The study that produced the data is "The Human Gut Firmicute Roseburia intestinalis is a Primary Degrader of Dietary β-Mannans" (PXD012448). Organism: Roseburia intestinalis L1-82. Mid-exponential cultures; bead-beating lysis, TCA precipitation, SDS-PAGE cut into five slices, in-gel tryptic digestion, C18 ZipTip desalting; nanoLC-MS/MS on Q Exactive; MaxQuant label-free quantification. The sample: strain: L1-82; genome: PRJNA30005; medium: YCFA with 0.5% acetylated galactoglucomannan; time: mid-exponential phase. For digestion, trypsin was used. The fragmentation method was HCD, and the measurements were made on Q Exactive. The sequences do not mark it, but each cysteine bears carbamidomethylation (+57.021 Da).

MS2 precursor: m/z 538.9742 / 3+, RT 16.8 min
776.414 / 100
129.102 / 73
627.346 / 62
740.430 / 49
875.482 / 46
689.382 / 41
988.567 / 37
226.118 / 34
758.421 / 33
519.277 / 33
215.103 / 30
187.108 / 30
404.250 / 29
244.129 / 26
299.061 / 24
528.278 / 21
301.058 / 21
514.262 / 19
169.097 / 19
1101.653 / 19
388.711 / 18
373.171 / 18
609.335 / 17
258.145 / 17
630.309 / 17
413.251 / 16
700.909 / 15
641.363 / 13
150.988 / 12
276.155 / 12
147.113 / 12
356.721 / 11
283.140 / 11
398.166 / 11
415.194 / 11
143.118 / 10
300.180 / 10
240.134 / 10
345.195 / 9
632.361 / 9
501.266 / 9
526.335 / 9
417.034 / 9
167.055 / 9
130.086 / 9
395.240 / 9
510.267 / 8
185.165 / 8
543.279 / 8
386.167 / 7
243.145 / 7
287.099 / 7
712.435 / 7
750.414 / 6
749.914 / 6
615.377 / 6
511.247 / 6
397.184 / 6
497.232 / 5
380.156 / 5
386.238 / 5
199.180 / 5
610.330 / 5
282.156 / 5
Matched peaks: 147.11 y1 +K, 276.16 y2 +E, 404.25 y3 +K, 519.28 y4 +D, 632.36 y5 +I, 689.38 y6 +G, 345.20 y6^2+, 776.41 y7 +S, 388.71 y7^2+, 875.48 y8 +V, 988.57 y9 +I, 1101.65 y10 +I, 615.38 y11^2+ +K, 700.91 y13^2+ +GN, 758.42 y14^2+ +D, 215.10 b2 +VD, 386.17 b4 +GN, 514.26 b5 +K, 627.35 b6 +I, 740.43 b7 +I, 129.10 y1-H2O, 130.09 y1-NH3, 258.15 y2-H2O, 386.24 y3-H2O, 501.27 y4-H2O, 749.91 y14-NH3^2+, 497.23 b5-NH3, 609.34 b6-H2O, 187.11 a2, 244.13 a3, 712.44 a7, 243.15 internal NK, 287.10 internal DGN, 373.17 internal DKE, 413.25 internal GNKI, 415.19 internal DGNK, 750.41 y14-NH3^2+ M+1
Call: VDGNKIIVSGIDKEK (very high)
Chemical formula: C70H123N19O24
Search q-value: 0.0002
From protein: Large ribosomal subunit protein uL6 (rplF, A0AAQ2UDQ9)
Protein's organism: Roseburia intestinalis
Measured neutral mass: 1613.901 Da
Residues whose order the peaks leave open: G3-N4